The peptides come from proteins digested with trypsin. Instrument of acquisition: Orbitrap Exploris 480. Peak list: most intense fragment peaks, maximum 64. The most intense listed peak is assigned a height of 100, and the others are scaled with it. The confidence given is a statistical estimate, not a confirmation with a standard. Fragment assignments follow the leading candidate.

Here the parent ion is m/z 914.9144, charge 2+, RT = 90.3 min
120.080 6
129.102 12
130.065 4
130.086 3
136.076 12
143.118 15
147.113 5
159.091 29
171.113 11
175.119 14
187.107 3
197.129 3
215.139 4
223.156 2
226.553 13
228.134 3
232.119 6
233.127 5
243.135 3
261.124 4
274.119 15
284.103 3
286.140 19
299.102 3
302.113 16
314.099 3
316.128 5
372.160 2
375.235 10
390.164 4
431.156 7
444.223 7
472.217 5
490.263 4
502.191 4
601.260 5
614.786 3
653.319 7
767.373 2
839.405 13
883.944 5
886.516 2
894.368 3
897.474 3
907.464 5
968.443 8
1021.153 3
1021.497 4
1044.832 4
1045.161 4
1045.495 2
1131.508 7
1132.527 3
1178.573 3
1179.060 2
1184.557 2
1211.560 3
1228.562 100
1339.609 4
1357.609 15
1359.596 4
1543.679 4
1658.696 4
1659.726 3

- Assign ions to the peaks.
  175.12,y1+ +R
375.24,y3+ +TV
490.26,y4+ +D
653.32,y5+ +Y
839.41,y6+ +W
968.44,y7+ +E
1131.51,y8+ +Y
1228.56,y9+ +P
614.79,y9++
1357.61,y10+ +E
1543.68,y11+ +W
1658.70,y12+ +D
171.11,b2+ +AV
286.14,b3+ +D
472.22,b4+ +W
601.26,b5+ +E
1339.61,y10-H2O+
143.12,a2+
444.22,a4+
233.13,internal PY-CO
261.12,internal PY
274.12,internal DW-CO
302.11,internal DW
316.13,internal WE
390.16,internal EPY
431.16,internal DWE
136.08,Imm-Y
159.09,Imm-W

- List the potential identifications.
  AVDWEPYEWYDTVR
How sure: 99%